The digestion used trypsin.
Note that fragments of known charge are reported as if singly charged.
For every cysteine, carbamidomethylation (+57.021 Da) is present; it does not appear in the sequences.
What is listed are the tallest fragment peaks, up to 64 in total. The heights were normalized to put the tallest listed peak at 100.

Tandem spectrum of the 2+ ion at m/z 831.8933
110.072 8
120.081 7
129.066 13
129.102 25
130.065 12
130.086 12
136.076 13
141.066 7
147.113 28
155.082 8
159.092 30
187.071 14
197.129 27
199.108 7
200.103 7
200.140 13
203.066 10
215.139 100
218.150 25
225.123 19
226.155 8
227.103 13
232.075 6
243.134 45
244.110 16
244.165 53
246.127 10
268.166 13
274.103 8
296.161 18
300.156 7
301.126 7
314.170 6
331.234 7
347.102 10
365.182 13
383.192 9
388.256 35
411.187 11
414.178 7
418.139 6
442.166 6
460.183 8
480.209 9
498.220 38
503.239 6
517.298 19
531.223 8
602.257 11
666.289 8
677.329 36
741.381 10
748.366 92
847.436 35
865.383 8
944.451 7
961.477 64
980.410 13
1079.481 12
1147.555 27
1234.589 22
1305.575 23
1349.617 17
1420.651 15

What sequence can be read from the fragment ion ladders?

The neutral mass of the precursor (m/z 831.8933, 2+) is 1661.772 Da.

y ladder as read from the C-terminus, with water plus a proton (19.018) as the base:
y1 147.113: +128.095 = K
y2 218.150: +71.037 = A
y3 331.234: +113.084 = L/I
y4 388.256: +57.022 = G
y5 517.298: +129.042 = E
y6 677.329: +160.031 = C(+57.02)
y7 748.366: +71.037 = A
y8 847.436: +99.070 = V
y9 961.477: +114.041 = N
y10 1147.555: +186.078 = W
y11 1234.589: +87.034 = S
y12 1349.617: +115.028 = D
y13 1420.651: +71.034 = A
Delta (MH+ - last y): 242.13 = tentatively E + L/I, or K + N, order unknown

b series, read from the N-terminus, beginning at a proton (1.007):
b2 243.134: +242.127 = tentatively E + L/I, or K + N, order unknown
b3 314.170: +71.036 = A

These steps get as far as {242.127}ADSWNVACEGLAK, leaving the gaps open. L is written for L/I.

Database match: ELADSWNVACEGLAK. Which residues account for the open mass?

242.127: EL, 242.127 by calculation
The whole peptide comes to 1661.772 Da, against 1661.772 measured.

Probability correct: 99%
Assigned peaks: y1 147.113; y2 218.150; y3 331.234; y4 388.256; y5 517.298; y6 677.329; y7 748.366; y8 847.436; y9 961.477; y10 1147.555; y11 1234.589; y12 1349.617; y13 1420.651; b2 243.134; b3 314.170; y1-H2O 129.102; y1-NH3 130.086; y2-H2O 200.140; y9-NH3 944.451; b2-H2O 225.123; b3-H2O 296.161; b4-H2O 411.187; b5-H2O 498.220; a2 215.139; internal-AD 187.071; internal-DS 203.066; internal-AC 232.075; internal-ADS 274.103; internal-LAD 300.156; internal-CEG 347.102; internal-ACEG 418.139; internal-ADSW 460.183; imm W 159.092